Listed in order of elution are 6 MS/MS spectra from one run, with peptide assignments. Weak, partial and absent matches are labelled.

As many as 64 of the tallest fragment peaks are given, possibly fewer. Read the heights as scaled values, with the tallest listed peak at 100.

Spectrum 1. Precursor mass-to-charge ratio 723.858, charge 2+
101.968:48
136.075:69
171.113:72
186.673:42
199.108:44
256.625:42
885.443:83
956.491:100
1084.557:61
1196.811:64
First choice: TPYQAGPASGINNR as its M+1 isotope
Assignment confidence: good, 90%
Elemental formula: C61H96N20O21
Bond coverage: 4 of 13
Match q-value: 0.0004
Taxon: Physcomitrium patens
Stretches of unproven order: T1-P2, G6-R14
Ions assigned: 956.49 is y10 | 885.44 is y9 | 171.11 is a2 | 136.08 is immonium Y | 1084.56 is y11 | 199.11 is b2

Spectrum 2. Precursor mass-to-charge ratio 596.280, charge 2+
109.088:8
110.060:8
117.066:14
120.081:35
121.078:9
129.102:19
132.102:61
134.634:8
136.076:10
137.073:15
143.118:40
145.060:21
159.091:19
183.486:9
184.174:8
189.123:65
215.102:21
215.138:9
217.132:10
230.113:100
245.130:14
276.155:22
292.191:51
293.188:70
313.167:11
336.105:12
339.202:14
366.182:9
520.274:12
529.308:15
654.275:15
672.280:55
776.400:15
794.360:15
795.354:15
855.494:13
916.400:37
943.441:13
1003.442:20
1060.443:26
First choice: KPSDDEPFSGL
Assignment confidence: fair, 75%
Ions assigned: 189.12 is y2 | 132.10 is y1 | 672.28 is b6 | 916.40 is b8 | 120.08 is immonium F | 1060.44 is b10 | 276.16 is y3 | 1003.44 is b9 | 654.28 is b6-H2O | 520.27 is y5

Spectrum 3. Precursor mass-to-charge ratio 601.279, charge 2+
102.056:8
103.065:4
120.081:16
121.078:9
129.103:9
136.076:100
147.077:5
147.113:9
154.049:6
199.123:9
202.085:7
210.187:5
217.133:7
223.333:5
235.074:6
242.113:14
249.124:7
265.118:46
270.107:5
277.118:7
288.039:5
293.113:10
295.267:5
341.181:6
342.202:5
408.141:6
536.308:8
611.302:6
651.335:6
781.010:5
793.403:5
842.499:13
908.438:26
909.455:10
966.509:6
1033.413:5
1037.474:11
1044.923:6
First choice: YEDAADLFEK as its M+1 isotope
Assignment confidence: firm, 99%
Elemental formula: C54H77N11O20
Bond coverage: 6 of 9
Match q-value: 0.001
Taxon: Physcomitrium patens
Stretches of unproven order: L7-E9
Ions assigned: 136.08 is immonium Y | 265.12 is a2 | 908.44 is y8 | 120.08 is immonium F | 1037.47 is y9 | 293.11 is b2 | 147.11 is y1 | 129.10 is y1-H2O | 102.06 is immonium E | 536.31 is y4 | 277.12 is internal FE | 249.12 is internal FE-CO | 408.14 is b3 | 651.34 is y5 | 793.40 is y7

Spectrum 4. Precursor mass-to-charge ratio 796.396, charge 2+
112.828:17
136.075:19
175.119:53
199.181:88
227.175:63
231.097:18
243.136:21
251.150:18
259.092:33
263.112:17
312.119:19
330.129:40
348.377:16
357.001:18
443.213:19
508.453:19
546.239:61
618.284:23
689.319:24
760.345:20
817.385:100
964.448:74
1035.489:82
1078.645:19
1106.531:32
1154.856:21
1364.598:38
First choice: LIEEAAFGAAQEADR as its M+1 isotope
Assignment confidence: firm, 99%
Elemental formula: C68H107N19O25
Bond coverage: 9 of 14
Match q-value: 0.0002
Taxon: Physcomitrium patens
Stretches of unproven order: Q11-D14
Ions assigned: 817.39 is y8 | 199.18 is a2 | 1035.49 is y10 | 964.45 is y9 | 227.18 is b2 | 175.12 is y1 | 330.13 is internal EEA | 1364.60 is y13 | 259.09 is internal EE | 1106.53 is y11 | 689.32 is y6 | 618.28 is y5 | 243.14 is internal IE | 760.35 is y7 | 443.21 is internal IEEA | 312.12 is internal EEA-H2O | 231.10 is internal EE-CO

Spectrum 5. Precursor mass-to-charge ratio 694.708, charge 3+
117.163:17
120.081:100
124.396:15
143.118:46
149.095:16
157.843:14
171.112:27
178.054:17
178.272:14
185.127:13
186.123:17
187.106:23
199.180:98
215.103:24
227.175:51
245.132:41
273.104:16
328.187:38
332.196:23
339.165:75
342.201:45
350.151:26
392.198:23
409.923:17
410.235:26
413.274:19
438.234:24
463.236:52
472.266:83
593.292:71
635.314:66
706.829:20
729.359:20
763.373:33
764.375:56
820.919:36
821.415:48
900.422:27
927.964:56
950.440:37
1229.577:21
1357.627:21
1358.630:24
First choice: LIDVLAVQDITHQPFSER as its M+1 isotope
Assignment confidence: firm, 99%
Elemental formula: C93H149N25O29
Bond coverage: 9 of 17
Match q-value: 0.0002
Taxon: Physcomitrium patens
Stretches of unproven order: A6-V7, D9-T11, P14-R18
Ions assigned: 120.08 is immonium F | 199.18 is a2 | 635.31 is y5 | 764.38 is y13²⁺ | 927.96 is y16²⁺ | 227.18 is b2 | 821.42 is y14²⁺ 13C | 342.20 is b3 | 328.19 is internal IDV | 820.92 is y14²⁺ | 763.37 is y6 | 900.42 is y7 | 1358.63 is y11 13C | 1229.58 is y10 | 1357.63 is y11

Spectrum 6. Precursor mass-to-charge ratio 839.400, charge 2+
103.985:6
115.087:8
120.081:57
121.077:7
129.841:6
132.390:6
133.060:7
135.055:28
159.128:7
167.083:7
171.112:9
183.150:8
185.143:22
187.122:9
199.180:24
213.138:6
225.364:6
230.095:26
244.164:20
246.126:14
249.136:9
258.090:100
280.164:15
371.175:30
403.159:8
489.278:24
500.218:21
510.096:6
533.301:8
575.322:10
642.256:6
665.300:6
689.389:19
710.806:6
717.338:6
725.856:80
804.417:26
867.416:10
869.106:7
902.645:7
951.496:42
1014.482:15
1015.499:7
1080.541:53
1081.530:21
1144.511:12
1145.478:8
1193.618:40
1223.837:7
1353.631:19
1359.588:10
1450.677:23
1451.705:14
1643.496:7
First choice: IGFTDEFYEAM[Oxidation]LPK as its M+1 isotope
Assignment confidence: fair, 80%
Ions assigned: 120.08 is immonium F | 244.16 is y2 | 1014.48 is y8 | 1359.59 is y11 | 867.42 is y7 | 575.32 is y5 | 171.11 is b2

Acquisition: The sample was prepared from Physcomitrium patens. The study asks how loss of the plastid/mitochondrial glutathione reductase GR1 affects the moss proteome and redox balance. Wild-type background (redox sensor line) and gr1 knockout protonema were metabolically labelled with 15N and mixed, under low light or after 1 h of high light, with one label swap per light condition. Sample conditions: material: protonema; treatment: high light; time: 1 h; mixed genotypes: wild type background (plastid roGFP2 sensor line) and gr1 knockout. Digestion was done with trypsin. Fragmentation: HCD; instrument: Q Exactive.